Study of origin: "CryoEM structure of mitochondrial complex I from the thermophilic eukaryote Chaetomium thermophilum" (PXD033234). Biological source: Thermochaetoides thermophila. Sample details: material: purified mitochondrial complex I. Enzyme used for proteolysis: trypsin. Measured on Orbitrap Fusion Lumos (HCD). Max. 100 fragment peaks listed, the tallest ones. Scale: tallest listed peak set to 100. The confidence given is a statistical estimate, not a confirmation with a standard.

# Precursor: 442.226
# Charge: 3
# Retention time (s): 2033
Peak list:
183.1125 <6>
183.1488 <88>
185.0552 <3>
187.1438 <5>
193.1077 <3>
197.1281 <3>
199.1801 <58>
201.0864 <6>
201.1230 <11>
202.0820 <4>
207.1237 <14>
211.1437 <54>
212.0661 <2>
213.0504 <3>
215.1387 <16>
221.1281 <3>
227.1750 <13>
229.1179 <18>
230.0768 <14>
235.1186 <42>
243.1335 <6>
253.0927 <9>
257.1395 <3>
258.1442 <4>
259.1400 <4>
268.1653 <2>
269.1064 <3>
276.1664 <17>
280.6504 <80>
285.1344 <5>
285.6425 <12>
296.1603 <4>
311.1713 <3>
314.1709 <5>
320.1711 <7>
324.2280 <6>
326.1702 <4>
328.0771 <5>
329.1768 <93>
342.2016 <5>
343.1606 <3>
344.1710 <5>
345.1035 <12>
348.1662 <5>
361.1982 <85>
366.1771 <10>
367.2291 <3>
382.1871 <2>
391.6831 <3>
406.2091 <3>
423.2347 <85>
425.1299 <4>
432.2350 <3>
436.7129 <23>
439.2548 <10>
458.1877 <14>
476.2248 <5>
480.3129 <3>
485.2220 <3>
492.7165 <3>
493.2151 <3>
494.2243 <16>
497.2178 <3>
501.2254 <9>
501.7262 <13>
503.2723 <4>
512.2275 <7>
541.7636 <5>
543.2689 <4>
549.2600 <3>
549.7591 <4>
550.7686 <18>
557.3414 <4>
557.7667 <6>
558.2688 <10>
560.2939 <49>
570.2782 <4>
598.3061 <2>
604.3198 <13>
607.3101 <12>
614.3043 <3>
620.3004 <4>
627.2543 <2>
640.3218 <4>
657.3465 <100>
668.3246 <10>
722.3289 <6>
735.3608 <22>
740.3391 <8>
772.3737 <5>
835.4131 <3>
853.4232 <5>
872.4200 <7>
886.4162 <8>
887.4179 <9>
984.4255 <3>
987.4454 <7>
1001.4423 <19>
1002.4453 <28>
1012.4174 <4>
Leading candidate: PLIDNDPHFTR (very strong)
Formula: C59H89N17O18; Explained intensity: 66%; Bond coverage: 9 of 10; Protein: NADH-ubiquinone oxidoreductase-like protein (CTHT_0011100, G0S0S8); Residues: 21-31; Taxon: Chaetomium thermophilum
Assignments: 183.1488: a2 | 199.1801: int(LI-CO) | 201.1230: int(ID-CO) | 202.0820: int(DN-CO) | 207.1237: int(PH-CO) | 211.1437: b2 | 227.1750: int(LI) | 229.1179: int(ID) | 230.0768: int(DN) | 235.1186: int(PH) | 257.1395: int(HF-CO) | 259.1400: y2-NH3 | 276.1664: y2 | 280.6504: y4(2+) | 285.1344: int(HF) | 320.1711: y5-H2O(2+) | 324.2280: b3 | 329.1768: y5(2+) | 342.2016: int(LID) | 343.1606: int(IDN) | 345.1035: int(DND) | 382.1871: int(PHF) | 406.2091: y3-NH3 | 423.2347: y3 | 439.2548: b4 | 458.1877: int(IDND) | 492.7165: y8-NH3(2+) | 493.2151: y8-NH3(2+) iso1 | 497.2178: int(DPHF) | 501.2254: y8(2+) | 543.2689: y4-NH3 | 557.7667: y9(2+) | 560.2939: y4 | 614.3043: y10(2+) | 640.3218: y5-NH3 | 657.3465: y5 | 668.3246: b6 | 772.3737: y6 | 886.4162: y7 | 887.4179: y7 iso1 | 984.4255: y8-NH3 | 1001.4423: y8